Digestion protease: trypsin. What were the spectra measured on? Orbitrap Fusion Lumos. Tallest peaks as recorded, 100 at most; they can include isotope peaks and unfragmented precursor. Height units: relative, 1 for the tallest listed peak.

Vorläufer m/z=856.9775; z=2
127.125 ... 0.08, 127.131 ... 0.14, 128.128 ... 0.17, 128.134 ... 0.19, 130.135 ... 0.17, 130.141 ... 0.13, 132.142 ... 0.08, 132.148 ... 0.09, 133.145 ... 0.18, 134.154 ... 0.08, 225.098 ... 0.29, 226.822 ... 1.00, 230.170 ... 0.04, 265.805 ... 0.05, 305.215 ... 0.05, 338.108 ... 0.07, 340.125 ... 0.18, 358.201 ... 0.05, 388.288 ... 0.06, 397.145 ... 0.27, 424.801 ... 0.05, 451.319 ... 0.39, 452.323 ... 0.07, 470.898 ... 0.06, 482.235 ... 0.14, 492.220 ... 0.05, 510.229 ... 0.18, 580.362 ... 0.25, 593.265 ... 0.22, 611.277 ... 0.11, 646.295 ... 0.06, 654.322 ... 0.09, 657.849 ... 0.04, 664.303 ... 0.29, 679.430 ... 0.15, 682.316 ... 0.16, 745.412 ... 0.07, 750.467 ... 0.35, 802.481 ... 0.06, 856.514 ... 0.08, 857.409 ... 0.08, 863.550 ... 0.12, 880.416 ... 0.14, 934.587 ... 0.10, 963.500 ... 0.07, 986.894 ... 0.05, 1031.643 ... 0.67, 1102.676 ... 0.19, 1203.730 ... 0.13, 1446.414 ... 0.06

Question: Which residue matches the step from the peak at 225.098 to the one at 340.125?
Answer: Gap: 115.027 | Match: aspartate (D) | Residue mass: 115.027

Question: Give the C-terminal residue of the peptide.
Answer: K, lysine.

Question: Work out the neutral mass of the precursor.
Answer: Applying (m/z − 1.00728) × 2 yields 1711.940 Da.

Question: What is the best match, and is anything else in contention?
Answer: SHDGLTAPAIAVEK(tmtpro) - near certain

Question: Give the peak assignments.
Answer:
1031.643 → y7
451.319 → y1
750.467 → y4
664.303 → b7-H2O
225.098 → b2
397.145 → b4
580.362 → y2
593.265 → b6-H2O
1102.676 → y8
128.134 → tag reporter
133.145 → tag reporter
340.125 → b3
510.229 → b5
128.128 → tag reporter
130.135 → tag reporter
682.316 → b7
679.430 → y3
127.131 → tag reporter
482.235 → a5
1203.730 → y9
130.141 → tag reporter
863.550 → y5
611.277 → b6
934.587 → y6
654.322 → a7
132.148 → tag reporter
127.125 → tag reporter
132.142 → tag reporter
134.154 → tag reporter
452.323 → y1 M+1
492.220 → b5-H2O
305.215 → whole tag